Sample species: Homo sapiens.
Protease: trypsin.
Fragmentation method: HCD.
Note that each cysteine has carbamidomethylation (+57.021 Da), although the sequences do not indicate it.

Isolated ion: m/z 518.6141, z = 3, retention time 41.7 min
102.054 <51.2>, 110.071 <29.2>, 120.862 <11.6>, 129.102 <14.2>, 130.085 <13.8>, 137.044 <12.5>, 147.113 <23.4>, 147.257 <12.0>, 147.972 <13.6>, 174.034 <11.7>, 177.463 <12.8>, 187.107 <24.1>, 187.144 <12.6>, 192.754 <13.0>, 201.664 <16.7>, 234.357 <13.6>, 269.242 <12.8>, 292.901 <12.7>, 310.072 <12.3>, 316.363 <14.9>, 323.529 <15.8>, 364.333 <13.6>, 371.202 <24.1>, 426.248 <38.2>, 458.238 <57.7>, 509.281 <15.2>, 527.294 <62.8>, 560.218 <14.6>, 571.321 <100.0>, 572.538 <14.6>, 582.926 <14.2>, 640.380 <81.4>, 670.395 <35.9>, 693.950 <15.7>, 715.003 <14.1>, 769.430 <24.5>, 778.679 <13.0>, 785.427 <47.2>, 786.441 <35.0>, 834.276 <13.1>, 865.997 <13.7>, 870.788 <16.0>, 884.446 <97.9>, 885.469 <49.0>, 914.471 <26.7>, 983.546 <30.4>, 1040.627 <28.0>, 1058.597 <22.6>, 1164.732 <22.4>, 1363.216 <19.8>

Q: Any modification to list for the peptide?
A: Yes, specifically acetylation on the N-terminus.

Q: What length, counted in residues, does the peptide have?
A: Length: 13 residues.

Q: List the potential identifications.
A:
1. (+42.01)-NRITLEDVISHSK - 99%

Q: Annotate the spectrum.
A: 147.113 is y1, 371.202 is y3, 458.238 is y4, 571.321 is y5, 670.395 is y6, 785.427 is y7, 914.471 is y8, 426.248 is b3, 527.294 is b4, 640.380 is b5, 769.430 is b6, 884.446 is b7, 129.102 is y1-H2O, 130.085 is y1-NH3, 509.281 is b4-H2O, 102.054 is imm(E), 110.071 is imm(H)

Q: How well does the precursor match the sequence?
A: The calculated m/z is 518.6142, so the error is -0.3 ppm.

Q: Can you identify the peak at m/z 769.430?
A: m/z 769.430 is b6: the first 6 residues (NRITLE), charge 1+.

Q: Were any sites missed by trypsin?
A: No cut occurred after R2, so the count is 1.

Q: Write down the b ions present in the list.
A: b3, b4, b5, b6 and b7.